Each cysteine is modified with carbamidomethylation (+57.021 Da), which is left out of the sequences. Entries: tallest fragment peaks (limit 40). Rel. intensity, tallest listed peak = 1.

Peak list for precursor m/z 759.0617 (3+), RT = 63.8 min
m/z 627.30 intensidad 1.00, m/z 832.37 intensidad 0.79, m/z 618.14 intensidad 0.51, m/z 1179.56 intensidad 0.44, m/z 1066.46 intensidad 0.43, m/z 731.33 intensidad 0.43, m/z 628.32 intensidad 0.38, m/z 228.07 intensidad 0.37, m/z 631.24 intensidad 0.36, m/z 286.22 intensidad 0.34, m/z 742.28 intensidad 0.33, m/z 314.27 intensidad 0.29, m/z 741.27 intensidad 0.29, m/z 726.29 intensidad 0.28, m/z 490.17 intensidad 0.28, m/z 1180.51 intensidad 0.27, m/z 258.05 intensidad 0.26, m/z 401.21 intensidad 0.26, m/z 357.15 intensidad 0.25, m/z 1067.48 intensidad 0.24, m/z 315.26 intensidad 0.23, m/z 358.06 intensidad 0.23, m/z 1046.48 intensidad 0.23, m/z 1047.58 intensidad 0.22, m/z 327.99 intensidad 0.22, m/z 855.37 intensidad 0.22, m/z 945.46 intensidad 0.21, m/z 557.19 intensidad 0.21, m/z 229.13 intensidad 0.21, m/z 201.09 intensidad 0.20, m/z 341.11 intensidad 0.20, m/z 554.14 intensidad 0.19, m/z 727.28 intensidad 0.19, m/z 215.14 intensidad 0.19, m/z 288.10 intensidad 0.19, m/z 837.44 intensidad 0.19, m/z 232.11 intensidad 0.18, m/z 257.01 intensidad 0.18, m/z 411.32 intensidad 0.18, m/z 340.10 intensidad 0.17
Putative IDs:
1) VQESLISTLEETLTIQEEGR [almost certain]
PTMs: none; Calculated monoisotopic mass: 2274.1591 Da; Precursor error: +1.8 ppm; Species: Bacillus subtilis; Neutral mass: 2274.163 Da; Order taken from the database: V1-Q2, S4-L5, I6-E11, G19-R20
Assignments: 832.37 y7+ | 618.14 y5+ | 731.33 y6+ | 228.07 b2+ | 490.17 y4+ | 357.15 b3+ | 1046.48 y9+ | 945.46 y8+ | 557.19 b5+ | 215.14 y2-NH3+ | 232.11 y2+ | 340.10 b3-NH3+

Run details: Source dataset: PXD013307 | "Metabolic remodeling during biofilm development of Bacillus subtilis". Organism: Bacillus subtilis subsp. subtilis NCIB 3610 = ATCC 6051 = DSM 10. Sample details: strain: NCIB 3610; material: pellicle biofilm cells; time: 32 h. Digestion enzyme: trypsin. MS/MS fragmentation: HCD. MS2 resolution: low (0.5 m/z tolerance).